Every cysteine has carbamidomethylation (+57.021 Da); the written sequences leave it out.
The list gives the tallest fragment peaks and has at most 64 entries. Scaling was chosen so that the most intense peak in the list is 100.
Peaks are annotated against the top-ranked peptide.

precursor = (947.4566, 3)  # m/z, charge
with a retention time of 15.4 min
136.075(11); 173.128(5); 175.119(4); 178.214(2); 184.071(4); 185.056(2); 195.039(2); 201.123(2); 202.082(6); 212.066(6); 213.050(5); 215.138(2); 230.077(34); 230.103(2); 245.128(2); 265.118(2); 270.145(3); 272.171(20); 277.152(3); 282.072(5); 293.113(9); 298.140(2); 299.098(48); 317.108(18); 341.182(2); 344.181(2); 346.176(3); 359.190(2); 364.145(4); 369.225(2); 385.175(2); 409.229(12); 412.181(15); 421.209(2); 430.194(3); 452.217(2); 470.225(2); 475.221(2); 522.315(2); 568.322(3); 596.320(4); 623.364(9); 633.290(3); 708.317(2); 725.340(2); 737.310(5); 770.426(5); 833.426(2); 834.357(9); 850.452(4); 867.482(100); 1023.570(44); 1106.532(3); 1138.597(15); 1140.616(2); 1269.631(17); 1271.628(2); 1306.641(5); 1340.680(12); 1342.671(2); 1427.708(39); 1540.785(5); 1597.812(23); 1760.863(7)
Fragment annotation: 175.119 [y1 +R]; 272.171 [y2 +P]; 409.229 [y3 +H]; 522.315 [y4 +L]; 623.364 [y5 +T]; 770.426 [y6 +F]; 867.482 [y7 +P]; 1023.570 [y9 +GV]; 1138.597 [y10 +D]; 1269.631 [y11 +M]; 1340.680 [y12 +A]; 1427.708 [y13 +S]; 1540.785 [y14 +I]; 1597.812 [y15 +G]; 1760.863 [y16 +Y]; 230.077 [b2 +ND]; 317.108 [b3 +S]; 430.194 [b4 +I]; 850.452 [y7-NH3]; 212.066 [b2-H2O]; 213.050 [b2-NH3]; 299.098 [b3-H2O]; 412.181 [b4-H2O]; 202.082 [a2]; 173.128 [int(SI-CO)]; 201.123 [int(SI)]; 215.138 [int(TL)]; 245.128 [int(PF)]; 265.118 [int(YE-CO)]; 277.152 [int(IY)]; 293.113 [int(YE)]; 346.176 [int(PFT)]; 359.190 [int(ASSL)]; 421.209 [int(SLYG)]; 596.320 [int(PFTLH)]; 136.075 [imm. Y]
Assignment: NDSIYEASSLYGISAMDGVPFTLHPR
Match probability: 99%
Theoretical neutral mass: 2839.3487 Da | Order not fixed by the main ion series: N1-D2, Y5-L10, G18-V19

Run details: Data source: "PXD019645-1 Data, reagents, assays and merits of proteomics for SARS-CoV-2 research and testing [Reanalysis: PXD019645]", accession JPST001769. The digest was prepared with trypsin. Measured on Orbitrap Fusion Lumos.